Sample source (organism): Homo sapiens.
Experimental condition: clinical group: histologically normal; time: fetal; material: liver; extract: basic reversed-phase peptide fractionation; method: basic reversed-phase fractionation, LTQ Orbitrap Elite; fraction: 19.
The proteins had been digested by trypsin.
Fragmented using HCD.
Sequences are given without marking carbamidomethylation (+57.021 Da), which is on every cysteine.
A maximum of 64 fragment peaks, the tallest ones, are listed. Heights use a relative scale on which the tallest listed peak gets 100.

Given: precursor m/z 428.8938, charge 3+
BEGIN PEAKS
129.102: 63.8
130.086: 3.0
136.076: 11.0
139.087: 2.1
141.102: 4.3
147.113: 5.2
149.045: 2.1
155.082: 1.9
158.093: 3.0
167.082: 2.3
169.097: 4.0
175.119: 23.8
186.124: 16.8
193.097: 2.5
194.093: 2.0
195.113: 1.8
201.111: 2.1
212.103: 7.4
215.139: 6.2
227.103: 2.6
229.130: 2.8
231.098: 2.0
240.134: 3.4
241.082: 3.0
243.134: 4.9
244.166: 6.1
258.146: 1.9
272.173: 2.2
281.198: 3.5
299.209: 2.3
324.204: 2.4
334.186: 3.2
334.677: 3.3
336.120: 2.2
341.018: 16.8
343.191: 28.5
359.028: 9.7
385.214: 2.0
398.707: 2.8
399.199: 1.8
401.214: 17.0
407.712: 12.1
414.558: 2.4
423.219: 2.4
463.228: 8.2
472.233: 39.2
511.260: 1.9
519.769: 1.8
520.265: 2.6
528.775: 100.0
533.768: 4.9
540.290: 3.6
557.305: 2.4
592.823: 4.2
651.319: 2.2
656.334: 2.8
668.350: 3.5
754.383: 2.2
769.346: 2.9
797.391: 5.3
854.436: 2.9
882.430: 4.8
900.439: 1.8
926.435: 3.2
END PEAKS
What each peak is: 158.093 y1-NH3; 175.119 y1; 201.111 y3^2; 212.103 b2-NH3; 215.139 int. LE-CO; 227.103 int. PE; 229.130 b2; 243.134 int. LE; 324.204 b3-H2O; 334.186 y5-H2O^2; 334.677 y5-NH3^2; 343.191 y5^2; 398.707 y6-H2O^2; 399.199 y6-NH3^2; 401.214 y3; 407.712 y6^2; 423.219 p-NH3^3; 463.228 y7-H2O^2; 472.233 y7^2; 511.260 int. EQRP; 519.769 y8-H2O^2; 520.265 y8-NH3^2; 528.775 y8^2; 540.290 y4-NH3; 592.823 y9^2; 668.350 y5-NH3; 797.391 y6-NH3; 926.435 y7-NH3
Top candidate: (+43.01)-GKLEEQRPER
Probability correct: 0.99
PTMs: carbamylation on the N-terminus; Chemical formula: C52H89N19O19; Theoretical neutral mass: 1283.6582 Da; Bonds covered: 7 of 9; Taxon: Homo sapiens; Neutral mass: 1283.660 Da; Order taken from the database: Q6-R7, P8-E9